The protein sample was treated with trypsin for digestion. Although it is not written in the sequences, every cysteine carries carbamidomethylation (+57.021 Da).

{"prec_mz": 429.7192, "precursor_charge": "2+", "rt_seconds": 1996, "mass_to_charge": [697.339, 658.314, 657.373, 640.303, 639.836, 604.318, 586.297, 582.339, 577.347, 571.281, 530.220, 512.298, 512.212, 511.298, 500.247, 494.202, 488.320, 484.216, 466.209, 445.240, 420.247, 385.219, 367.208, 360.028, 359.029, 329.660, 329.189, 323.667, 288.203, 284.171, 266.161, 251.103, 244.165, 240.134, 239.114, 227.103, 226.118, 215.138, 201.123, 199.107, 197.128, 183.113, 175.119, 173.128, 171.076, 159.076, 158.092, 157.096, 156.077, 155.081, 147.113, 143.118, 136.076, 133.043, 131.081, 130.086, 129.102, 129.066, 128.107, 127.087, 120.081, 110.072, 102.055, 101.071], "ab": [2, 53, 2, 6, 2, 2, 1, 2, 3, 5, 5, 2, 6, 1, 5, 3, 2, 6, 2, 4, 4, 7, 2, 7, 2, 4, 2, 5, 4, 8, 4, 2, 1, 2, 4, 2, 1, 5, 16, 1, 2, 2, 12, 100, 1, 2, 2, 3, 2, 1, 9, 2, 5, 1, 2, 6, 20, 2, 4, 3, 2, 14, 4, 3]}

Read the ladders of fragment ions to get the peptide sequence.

The 2+ precursor at m/z 429.7192 corresponds to a neutral mass of 857.424 Da.

y series, C-terminal residue first, counted from water plus a proton (19.018):
y1 147.113: +128.095 = K
y2 284.171: +137.058 = H
y3 385.219: +101.048 = T
y4 500.247: +115.028 = D
y5 571.281: +71.034 = A
y6 658.314: +87.033 = S
Subtracting the last y ion from MH+: 200.12 = maybe L/I + S, or T + V; order not shown

Reading, N- to C-terminus: (200.12 Da)SADTHK (unresolved stretches are given as masses).

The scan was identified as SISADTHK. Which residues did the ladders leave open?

200.12: SI, 200.116 by calculation
The peptide's calculated mass is 857.424 Da.

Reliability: 99%
Interpreted peaks: 110.072 imm. H; 129.102 y1-H2O; 130.086 y1-NH3; 131.081 int SA-CO; 147.113 y1; 159.076 int SA; 173.128 a2; 183.113 b2-H2O; 201.123 b2; 239.114 int TH; 266.161 y2-H2O; 284.171 y2; 329.660 y6^2; 367.208 y3-H2O; 385.219 y3; 500.247 y4; 571.281 y5; 640.303 y6-H2O; 658.314 y6